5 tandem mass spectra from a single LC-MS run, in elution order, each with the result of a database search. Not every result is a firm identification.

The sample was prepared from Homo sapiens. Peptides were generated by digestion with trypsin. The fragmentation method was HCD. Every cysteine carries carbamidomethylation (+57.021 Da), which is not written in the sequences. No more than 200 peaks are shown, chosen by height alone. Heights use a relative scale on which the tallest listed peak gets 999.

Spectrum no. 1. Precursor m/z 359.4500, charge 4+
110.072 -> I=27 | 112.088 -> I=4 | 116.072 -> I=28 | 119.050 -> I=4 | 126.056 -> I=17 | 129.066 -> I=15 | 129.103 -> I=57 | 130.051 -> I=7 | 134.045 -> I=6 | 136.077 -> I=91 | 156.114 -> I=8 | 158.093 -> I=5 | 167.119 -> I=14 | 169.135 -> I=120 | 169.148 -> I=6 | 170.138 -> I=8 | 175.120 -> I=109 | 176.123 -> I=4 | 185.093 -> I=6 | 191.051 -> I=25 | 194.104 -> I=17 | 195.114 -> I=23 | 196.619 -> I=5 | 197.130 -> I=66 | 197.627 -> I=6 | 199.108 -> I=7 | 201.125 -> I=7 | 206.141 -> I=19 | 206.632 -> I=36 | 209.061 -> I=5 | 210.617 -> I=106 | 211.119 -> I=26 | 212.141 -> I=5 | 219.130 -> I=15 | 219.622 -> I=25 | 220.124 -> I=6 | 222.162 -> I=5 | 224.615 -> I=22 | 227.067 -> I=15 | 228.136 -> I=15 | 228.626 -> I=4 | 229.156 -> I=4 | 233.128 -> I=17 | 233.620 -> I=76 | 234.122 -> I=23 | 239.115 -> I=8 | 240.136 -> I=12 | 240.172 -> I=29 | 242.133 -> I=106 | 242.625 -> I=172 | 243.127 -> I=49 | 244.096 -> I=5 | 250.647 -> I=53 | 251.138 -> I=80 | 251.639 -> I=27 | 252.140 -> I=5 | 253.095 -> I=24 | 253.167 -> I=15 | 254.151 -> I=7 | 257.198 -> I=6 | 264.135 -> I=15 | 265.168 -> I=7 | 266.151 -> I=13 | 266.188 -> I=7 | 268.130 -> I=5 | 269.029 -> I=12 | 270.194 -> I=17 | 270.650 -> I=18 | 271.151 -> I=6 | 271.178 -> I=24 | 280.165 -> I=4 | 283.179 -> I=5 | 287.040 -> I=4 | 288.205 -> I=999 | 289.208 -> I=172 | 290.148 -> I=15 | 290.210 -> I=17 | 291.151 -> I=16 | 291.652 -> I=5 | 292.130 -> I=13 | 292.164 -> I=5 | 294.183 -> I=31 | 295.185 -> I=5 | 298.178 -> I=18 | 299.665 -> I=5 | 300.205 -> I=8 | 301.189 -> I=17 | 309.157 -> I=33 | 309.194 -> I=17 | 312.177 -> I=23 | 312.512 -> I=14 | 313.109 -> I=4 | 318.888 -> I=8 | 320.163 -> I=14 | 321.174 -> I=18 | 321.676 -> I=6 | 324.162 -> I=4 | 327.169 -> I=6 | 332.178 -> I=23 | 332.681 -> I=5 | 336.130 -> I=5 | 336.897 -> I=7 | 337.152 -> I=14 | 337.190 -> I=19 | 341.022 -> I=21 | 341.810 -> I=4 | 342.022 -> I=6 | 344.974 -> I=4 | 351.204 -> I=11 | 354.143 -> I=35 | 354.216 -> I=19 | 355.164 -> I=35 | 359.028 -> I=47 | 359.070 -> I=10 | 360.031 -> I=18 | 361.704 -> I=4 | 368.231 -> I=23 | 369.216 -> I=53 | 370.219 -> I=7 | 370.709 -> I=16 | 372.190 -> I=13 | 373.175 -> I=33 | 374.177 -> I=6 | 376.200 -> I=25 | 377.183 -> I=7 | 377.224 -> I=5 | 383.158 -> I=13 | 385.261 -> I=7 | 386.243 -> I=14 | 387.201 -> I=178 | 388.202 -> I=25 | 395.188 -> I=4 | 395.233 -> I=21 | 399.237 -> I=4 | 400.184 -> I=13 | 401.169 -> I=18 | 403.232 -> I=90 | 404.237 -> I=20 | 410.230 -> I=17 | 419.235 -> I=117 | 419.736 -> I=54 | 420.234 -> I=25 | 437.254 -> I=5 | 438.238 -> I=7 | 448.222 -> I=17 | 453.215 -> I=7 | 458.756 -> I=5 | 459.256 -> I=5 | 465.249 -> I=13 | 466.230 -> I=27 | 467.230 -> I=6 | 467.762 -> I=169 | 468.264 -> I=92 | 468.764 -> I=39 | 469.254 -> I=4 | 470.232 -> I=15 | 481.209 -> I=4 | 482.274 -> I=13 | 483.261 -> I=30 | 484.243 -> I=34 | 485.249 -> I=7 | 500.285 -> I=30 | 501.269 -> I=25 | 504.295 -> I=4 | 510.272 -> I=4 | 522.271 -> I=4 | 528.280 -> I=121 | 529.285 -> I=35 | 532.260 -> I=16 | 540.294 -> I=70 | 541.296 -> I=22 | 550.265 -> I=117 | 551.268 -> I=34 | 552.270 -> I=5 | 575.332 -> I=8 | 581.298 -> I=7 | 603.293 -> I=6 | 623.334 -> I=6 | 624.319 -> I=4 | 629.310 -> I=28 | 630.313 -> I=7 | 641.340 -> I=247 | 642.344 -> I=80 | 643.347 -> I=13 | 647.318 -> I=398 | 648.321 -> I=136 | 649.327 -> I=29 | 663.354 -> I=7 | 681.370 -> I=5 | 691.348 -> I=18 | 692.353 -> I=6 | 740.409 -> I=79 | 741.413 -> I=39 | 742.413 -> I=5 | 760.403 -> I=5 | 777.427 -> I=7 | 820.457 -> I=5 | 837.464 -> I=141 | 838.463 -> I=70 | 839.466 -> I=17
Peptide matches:
1. KKQ(deam)DPPVTHDLR | near certain, 99%
Share of listed intensity explained: 72%
What each peak is: 110.07 imm(H), 112.09 imm(R-NH3), 129.10 b2(2+), 158.09 y1-NH3, 167.12 internal PP-CO, 169.14 internal PV-CO, 170.14 internal PV-CO iso1, 175.12 y1, 176.12 y1 iso1, 195.11 internal PP, 197.13 internal PV, 201.13 internal VT, 211.12 internal TH-CO, 239.12 internal TH, 240.17 b2-NH3, 242.13 b4-H2O(2+), 242.63 b4-NH3(2+), 243.13 b4-NH3(2+) iso1, 251.14 b4(2+), 251.64 b4(2+) iso1, 252.14 b4(2+) iso2, 253.10 internal HD, 257.20 b2, 270.19 y2-H2O, 270.65 y4(2+), 271.15 y4(2+) iso1, 271.18 y2-NH3, 280.17 internal PVT-H2O, 288.21 y2, 289.21 y2 iso1, 290.21 y2 iso2, 291.15 b5-NH3(2+), 291.65 b5-NH3(2+) iso1, 294.18 internal PPV, 295.19 internal PPV iso1, 298.18 internal PVT, 299.67 b5(2+), 312.18 y8(3+), 312.51 y8(3+) iso1, 321.17 y5(2+), 321.68 y5(2+) iso1, 336.13 internal THD-H2O, 354.14 internal THD, 361.70 y6-H2O(2+), 368.23 b3-H2O, 369.22 b3-NH3, 370.22 b3-NH3 iso1, 370.71 y6(2+), 373.18 internal KQ(deam)D, 374.18 internal KQ(deam)D iso1, 386.24 b3, 395.23 internal PPVT, 403.23 y3, 404.24 y3 iso1, 410.23 y7-H2O(2+), 419.24 y7(2+), 419.74 y7(2+) iso1, 420.23 y7(2+) iso2, 453.22 internal VTHD, 458.76 y8-H2O(2+), 467.23 internal THDL, 467.76 y8(2+), 468.26 y8(2+) iso1, 468.76 y8(2+) iso2, 483.26 b4-H2O, 484.24 b4-NH3, 485.25 b4-NH3 iso1, 501.27 b4, 540.29 y4, 541.30 y4 iso1, 550.27 internal PVTHD, 551.27 internal PVTHD iso1, 552.27 internal PVTHD iso2, 581.30 b5-NH3, 623.33 y5-H2O, 624.32 y5-NH3, 641.34 y5, 642.34 y5 iso1, 643.35 y5 iso2, 647.32 internal PPVTHD, 648.32 internal PPVTHD iso1, 649.33 internal PPVTHD iso2, 663.35 internal PVTHDL, 740.41 y6, 741.41 y6 iso1, 742.41 y6 iso2, 837.46 y7, 838.46 y7 iso1, 839.47 y7 iso2

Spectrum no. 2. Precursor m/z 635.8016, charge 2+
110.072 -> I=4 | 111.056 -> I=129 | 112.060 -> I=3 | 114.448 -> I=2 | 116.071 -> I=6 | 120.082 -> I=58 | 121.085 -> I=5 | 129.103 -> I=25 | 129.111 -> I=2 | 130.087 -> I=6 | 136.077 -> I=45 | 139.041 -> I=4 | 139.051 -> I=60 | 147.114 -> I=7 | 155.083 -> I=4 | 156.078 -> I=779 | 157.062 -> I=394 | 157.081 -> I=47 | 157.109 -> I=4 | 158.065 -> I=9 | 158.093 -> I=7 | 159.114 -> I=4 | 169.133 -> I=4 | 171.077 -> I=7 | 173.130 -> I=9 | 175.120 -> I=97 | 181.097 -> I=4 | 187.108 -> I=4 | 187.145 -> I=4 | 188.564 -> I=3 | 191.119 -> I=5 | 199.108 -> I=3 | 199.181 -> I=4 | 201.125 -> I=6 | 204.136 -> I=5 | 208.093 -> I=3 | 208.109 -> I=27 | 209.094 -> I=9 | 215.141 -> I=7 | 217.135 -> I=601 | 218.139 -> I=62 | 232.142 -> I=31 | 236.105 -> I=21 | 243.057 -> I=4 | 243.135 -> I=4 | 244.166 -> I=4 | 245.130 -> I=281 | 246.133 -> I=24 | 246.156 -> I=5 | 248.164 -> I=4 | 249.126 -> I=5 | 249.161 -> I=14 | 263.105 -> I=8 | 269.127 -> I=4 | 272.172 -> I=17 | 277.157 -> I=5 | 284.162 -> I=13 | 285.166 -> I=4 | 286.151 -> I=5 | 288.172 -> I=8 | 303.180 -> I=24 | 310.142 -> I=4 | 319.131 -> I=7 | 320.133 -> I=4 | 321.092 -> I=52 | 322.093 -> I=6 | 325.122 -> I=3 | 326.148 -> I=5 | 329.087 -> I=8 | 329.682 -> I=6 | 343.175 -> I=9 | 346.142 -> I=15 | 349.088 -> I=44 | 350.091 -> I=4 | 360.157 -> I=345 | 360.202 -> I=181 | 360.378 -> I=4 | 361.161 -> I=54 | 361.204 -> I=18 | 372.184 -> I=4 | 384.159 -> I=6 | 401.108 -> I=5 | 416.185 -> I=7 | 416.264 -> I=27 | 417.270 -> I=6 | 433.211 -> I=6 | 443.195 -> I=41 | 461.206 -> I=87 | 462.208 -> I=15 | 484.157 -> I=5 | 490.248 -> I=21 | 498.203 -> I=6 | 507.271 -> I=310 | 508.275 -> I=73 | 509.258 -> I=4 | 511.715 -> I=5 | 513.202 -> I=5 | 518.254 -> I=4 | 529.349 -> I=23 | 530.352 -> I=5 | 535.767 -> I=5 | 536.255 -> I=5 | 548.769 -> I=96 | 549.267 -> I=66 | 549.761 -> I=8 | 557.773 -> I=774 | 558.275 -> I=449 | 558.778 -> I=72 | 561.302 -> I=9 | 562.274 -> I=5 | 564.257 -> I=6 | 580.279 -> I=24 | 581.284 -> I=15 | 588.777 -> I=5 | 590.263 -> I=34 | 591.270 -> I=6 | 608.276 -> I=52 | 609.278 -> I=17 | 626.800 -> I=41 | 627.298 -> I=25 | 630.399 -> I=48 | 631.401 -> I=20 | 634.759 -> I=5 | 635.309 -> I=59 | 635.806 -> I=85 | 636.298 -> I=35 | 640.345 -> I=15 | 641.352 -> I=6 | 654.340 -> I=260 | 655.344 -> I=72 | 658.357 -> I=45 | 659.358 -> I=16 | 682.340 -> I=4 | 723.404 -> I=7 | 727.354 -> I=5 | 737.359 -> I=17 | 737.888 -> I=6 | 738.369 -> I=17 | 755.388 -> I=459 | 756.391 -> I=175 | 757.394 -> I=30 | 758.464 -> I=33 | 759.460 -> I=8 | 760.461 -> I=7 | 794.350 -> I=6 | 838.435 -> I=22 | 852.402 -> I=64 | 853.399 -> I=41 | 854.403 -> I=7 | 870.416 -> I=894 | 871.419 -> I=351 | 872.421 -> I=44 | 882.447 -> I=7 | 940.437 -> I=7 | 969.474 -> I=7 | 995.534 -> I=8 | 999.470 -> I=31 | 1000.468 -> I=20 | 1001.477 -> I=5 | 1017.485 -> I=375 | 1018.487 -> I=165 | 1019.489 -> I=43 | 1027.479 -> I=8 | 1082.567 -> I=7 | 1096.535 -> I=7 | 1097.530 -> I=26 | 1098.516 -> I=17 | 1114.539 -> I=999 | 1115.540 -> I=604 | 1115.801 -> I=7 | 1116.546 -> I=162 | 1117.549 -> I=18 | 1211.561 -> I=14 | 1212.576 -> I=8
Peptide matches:
1. (ac)-NPFDTFFGQR | near certain, 99%
Share of listed intensity explained: 79%
What each peak is: 120.08 imm(F), 121.09 imm(F) iso1, 157.06 b1, 157.11 y1-H2O, 158.07 b1 iso1, 158.09 y1-NH3, 175.12 y1, 217.14 internal PF-CO, 218.14 internal PF-CO iso1, 236.11 b2-H2O, 245.13 internal PF, 246.13 internal PF iso1, 249.13 internal TF, 263.11 internal FD, 286.15 y2-NH3, 303.18 y2, 343.18 y3-NH3, 360.16 internal PFD, 360.20 y3, 361.16 internal PFD iso1, 361.20 y3 iso1, 384.16 b3-NH3, 461.21 internal PFDT, 462.21 internal PFDT iso1, 490.25 y4-NH3, 498.20 b4-H2O, 507.27 y4, 508.28 y4 iso1, 548.77 y9-H2O(2+), 549.27 y9-H2O(2+) iso1, 557.77 y9(2+), 558.28 y9(2+) iso1, 558.78 y9(2+) iso2, 608.28 internal PFDTF, 609.28 internal PFDTF iso1, 626.80 precursor-H2O(2+), 627.30 precursor-H2O(2+) iso1, 654.34 y5, 655.34 y5 iso1, 755.39 y6, 756.39 y6 iso1, 757.39 y6 iso2, 852.40 y7-H2O, 853.40 y7-H2O iso1, 854.40 y7-H2O iso2, 870.42 y7, 871.42 y7 iso1, 872.42 y7 iso2, 999.47 y8-H2O, 1000.47 y8-H2O iso1, 1001.48 y8-H2O iso2, 1017.49 y8, 1018.49 y8 iso1, 1019.49 y8 iso2, 1096.54 y9-H2O, 1114.54 y9, 1115.54 y9 iso1, 1116.55 y9 iso2, 1117.55 y9 iso3

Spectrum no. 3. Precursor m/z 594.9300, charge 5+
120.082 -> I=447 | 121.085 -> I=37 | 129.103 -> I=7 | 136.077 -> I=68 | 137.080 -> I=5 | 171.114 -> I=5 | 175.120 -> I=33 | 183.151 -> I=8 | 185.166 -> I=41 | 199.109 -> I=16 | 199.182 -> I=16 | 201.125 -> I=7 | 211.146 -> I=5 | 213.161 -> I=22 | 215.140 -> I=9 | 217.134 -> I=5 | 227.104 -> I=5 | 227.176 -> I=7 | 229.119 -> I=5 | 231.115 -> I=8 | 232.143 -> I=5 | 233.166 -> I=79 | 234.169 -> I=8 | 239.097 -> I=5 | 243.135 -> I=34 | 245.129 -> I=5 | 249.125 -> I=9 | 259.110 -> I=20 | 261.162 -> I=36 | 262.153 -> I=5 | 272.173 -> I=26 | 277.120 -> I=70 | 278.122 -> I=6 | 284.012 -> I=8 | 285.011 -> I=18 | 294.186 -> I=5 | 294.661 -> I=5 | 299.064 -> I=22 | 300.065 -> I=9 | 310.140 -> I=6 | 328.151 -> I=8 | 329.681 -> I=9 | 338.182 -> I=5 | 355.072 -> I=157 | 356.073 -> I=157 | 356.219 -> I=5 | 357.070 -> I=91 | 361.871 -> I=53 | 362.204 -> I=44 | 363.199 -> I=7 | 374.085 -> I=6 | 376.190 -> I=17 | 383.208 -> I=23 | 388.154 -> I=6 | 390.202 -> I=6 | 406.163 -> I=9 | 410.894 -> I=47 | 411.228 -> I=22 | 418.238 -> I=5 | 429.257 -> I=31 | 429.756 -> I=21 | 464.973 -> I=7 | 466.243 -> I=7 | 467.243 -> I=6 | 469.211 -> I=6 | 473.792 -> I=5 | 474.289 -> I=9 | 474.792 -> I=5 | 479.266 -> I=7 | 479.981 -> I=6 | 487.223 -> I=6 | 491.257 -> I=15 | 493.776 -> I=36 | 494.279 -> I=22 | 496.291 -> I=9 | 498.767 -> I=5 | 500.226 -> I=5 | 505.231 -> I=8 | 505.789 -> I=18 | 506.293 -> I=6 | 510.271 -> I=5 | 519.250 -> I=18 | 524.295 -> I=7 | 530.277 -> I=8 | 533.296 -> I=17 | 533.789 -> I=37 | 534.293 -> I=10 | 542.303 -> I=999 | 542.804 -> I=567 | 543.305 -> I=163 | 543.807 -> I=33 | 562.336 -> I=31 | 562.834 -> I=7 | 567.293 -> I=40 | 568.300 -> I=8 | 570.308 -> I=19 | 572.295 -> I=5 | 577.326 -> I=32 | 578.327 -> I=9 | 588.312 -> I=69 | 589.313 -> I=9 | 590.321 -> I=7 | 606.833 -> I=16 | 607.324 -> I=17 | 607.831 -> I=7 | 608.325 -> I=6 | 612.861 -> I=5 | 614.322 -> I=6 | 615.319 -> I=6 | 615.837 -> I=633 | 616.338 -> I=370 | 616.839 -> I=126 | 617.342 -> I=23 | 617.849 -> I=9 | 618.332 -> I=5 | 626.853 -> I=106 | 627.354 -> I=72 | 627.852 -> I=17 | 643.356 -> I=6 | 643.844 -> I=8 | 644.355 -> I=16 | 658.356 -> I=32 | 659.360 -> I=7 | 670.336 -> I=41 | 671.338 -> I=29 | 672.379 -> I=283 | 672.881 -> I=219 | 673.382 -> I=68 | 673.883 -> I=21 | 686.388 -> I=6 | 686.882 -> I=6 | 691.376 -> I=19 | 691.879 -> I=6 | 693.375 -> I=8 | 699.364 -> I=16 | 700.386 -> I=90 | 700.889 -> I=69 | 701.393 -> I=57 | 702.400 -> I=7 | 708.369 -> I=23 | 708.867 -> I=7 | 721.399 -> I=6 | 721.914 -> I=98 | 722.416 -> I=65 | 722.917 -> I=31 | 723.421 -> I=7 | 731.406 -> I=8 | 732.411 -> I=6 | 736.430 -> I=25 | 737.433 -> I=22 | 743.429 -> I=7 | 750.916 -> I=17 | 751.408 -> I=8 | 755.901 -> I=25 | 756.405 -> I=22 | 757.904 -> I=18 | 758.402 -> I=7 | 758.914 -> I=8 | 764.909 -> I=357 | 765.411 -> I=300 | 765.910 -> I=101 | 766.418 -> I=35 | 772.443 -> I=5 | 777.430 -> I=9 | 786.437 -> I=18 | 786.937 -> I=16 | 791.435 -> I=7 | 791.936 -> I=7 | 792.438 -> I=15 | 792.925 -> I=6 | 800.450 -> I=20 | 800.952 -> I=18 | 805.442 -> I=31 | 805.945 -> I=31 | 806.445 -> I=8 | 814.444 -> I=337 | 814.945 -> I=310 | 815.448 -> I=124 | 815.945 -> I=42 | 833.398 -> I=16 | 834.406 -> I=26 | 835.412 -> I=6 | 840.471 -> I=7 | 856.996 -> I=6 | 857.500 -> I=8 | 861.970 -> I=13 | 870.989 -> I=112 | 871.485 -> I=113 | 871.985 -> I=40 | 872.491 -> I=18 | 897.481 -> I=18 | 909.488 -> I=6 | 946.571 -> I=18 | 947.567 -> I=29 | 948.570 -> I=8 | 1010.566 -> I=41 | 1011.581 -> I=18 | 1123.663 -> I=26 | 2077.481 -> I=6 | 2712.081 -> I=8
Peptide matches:
1. TPEKRGDLIIEFEVIFPERIPQTSR | near certain, 99%
Share of listed intensity explained: 85%
What each peak is: 120.08 imm(F), 121.09 imm(F) iso1, 171.11 a2, 175.12 y1, 183.15 internal IP-CO, 185.17 internal VI-CO, 199.11 b2, 199.18 internal LI-CO, 201.13 internal DL-CO, 211.15 internal IP, 213.16 internal VI, 215.14 internal IE-CO, 227.10 internal PE, 227.18 internal LI, 229.12 internal DL, 233.17 internal IF-CO, 234.17 internal IF-CO iso1, 243.14 internal IE, 245.13 y2-NH3, 249.13 internal EF-CO, 259.11 internal EF-H2O, 261.16 internal IF, 262.15 y2, 277.12 internal EF, 278.12 internal EF iso1, 294.66 y5(2+), 310.14 b3-H2O, 328.15 b3, 356.22 internal IIE, 361.87 y9(3+), 362.20 y9(3+) iso1, 363.20 y3, 376.19 internal FEV, 383.21 internal PER, 388.15 internal EFE-H2O, 390.20 internal IEF, 406.16 internal EFE, 410.89 y10(3+), 411.23 y10(3+) iso1, 418.24 b11(3+), 429.26 y7(2+), 429.76 y7(2+) iso1, 491.26 y4, 493.78 y8(2+), 494.28 y8(2+) iso1, 496.29 internal PERI, 505.23 internal EFEV, 505.79 b9(2+), 506.29 b9(2+) iso1, 510.27 b13(3+), 519.25 internal IEFE, 530.28 internal FPER, 533.30 y9-H2O(2+), 533.79 y9-NH3(2+), 534.29 y9-NH3(2+) iso1, 542.30 y9(2+), 542.80 y9(2+) iso1, 543.31 y9(2+) iso2, 543.81 y9(2+) iso3, 562.34 b10(2+), 562.83 b10(2+) iso1, 570.31 y5-H2O, 588.31 y5, 589.31 y5 iso1, 590.32 y5 iso2, 606.83 y10-H2O(2+), 607.32 y10-NH3(2+), 607.83 y10-NH3(2+) iso1, 615.84 y10(2+), 616.34 y10(2+) iso1, 616.84 y10(2+) iso2, 617.34 y10(2+) iso3, 626.85 b11(2+), 627.35 b11(2+) iso1, 627.85 b11(2+) iso2, 672.38 y11(2+), 672.88 y11(2+) iso1, 673.38 y11(2+) iso2, 673.88 y11(2+) iso3, 691.38 b12-H2O(2+), 691.88 b12-H2O(2+) iso1, 700.39 b12(2+), 700.89 b12(2+) iso1, 701.39 b12(2+) iso2, 721.40 internal PERIPQ, 721.91 y12(2+), 722.42 y12(2+) iso1, 722.92 y12(2+) iso2, 723.42 y12(2+) iso3, 755.90 b13-H2O(2+), 756.41 b13-H2O(2+) iso1, 764.91 b13(2+), 765.41 b13(2+) iso1, 765.91 b13(2+) iso2, 766.42 b13(2+) iso3, 777.43 y13-H2O(2+), 786.44 y13(2+), 786.94 y13(2+) iso1, 805.44 b14-H2O(2+), 805.95 b14-H2O(2+) iso1, 806.45 b14-H2O(2+) iso2, 814.44 b14(2+), 814.95 b14(2+) iso1, 815.45 b14(2+) iso2, 815.95 b14(2+) iso3, 840.47 y7-NH3, 857.50 y7, 870.99 b15(2+), 871.49 b15(2+) iso1, 871.99 b15(2+) iso2, 872.49 b15(2+) iso3, 897.48 b8, 1010.57 b9, 1123.66 b10

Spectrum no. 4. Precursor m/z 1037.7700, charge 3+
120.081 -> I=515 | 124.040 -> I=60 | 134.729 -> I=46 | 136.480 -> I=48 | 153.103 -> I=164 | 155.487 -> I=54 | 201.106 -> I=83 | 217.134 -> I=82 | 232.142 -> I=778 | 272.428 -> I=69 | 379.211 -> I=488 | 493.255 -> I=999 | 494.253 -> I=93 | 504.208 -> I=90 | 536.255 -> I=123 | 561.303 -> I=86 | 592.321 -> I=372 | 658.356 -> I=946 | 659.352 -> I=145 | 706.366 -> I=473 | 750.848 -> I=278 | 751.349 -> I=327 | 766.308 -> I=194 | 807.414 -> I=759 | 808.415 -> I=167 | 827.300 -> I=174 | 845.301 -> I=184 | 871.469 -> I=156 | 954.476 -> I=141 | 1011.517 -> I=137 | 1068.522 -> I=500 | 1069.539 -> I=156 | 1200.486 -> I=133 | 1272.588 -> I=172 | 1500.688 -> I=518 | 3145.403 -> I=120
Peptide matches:
1. NGEEGMDIDDPFSGFPMGM(ox)GGFTNVNFGR | very likely, 90%
Share of listed intensity explained: 69%
What each peak is: 120.08 imm(F), 232.14 y2, 379.21 y3, 493.26 y4, 536.26 internal PFSGF, 592.32 y5, 706.37 y6, 750.85 y14(2+), 751.35 y14(2+) iso1, 807.41 y7, 808.42 y7 iso1, 954.48 y8, 1011.52 y9, 1068.52 y10, 1272.59 y12, 1500.69 y14

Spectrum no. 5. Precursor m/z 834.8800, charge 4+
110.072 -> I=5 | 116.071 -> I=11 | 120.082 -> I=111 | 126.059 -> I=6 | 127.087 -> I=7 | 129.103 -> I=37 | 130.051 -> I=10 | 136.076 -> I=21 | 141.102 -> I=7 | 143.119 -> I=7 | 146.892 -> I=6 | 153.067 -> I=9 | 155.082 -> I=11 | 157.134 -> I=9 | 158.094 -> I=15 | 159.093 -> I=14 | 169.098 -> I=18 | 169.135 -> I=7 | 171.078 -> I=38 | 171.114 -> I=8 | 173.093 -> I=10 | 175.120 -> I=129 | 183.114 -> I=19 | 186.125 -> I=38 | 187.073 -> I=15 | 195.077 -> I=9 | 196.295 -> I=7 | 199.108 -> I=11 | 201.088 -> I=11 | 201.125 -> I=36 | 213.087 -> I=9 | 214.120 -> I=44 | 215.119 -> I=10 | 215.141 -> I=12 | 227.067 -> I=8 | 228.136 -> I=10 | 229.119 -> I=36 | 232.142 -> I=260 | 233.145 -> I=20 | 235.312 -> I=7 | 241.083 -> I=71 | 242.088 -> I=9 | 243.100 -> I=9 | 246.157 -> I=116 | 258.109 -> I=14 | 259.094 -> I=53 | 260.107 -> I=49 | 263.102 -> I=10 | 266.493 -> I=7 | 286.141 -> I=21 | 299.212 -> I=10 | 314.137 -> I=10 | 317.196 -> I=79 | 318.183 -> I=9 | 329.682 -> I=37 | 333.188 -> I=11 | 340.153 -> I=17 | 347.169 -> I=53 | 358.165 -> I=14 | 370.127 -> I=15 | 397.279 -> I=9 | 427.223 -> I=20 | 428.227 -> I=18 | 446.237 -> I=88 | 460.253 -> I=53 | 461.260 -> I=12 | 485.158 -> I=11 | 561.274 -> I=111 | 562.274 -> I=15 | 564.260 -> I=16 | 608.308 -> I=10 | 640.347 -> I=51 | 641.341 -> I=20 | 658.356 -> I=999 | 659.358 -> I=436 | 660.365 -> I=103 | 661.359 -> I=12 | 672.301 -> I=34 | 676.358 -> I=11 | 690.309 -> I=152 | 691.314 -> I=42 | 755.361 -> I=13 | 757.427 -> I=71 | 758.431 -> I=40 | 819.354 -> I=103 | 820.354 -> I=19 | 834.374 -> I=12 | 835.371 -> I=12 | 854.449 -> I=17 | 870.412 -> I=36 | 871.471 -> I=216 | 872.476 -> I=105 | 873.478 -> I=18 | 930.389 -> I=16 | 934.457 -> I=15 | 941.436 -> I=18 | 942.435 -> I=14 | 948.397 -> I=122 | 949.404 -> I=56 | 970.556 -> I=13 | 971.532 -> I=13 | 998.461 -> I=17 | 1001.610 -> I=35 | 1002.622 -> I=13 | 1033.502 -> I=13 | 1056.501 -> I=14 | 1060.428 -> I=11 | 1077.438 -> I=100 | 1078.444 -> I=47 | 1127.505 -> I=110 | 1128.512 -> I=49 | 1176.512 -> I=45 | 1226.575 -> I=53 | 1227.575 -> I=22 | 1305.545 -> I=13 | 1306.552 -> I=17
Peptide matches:
1. LEHEVFDAGEVFGIMQVEEVEEEEDEAAR isolated at M+1 | toss-up, 50%
2. LEHEVFDAGEVFGIMQ(deam)VEEVEEEEDEAAR | toss-up, 40%
What each peak is under the best match: 110.07 imm(H), 120.08 imm(F), 158.09 y1-NH3, 175.12 y1, 215.14 a2, 246.16 y2, 258.11 internal AGE, 286.14 internal GEV, 317.20 y3, 318.18 internal FGI, 340.15 internal VEE-H2O, 358.17 internal VEE, 428.23 y4-H2O, 446.24 y4, 561.27 y5, 562.27 y5 iso1, 564.26 b10(2+), 608.31 b5, 672.30 y6-H2O, 690.31 y6, 691.31 y6 iso1, 819.35 y7, 820.35 y7 iso1, 870.41 b7, 930.39 y8-H2O, 941.44 b8, 942.44 b8 iso1, 948.40 y8, 949.40 y8 iso1, 998.46 b9, 1060.43 y9-NH3, 1077.44 y9, 1078.44 y9 iso1, 1127.51 b10, 1128.51 b10 iso1, 1176.51 y10, 1226.58 b11, 1227.58 b11 iso1, 1305.55 y11, 1306.55 y11 iso1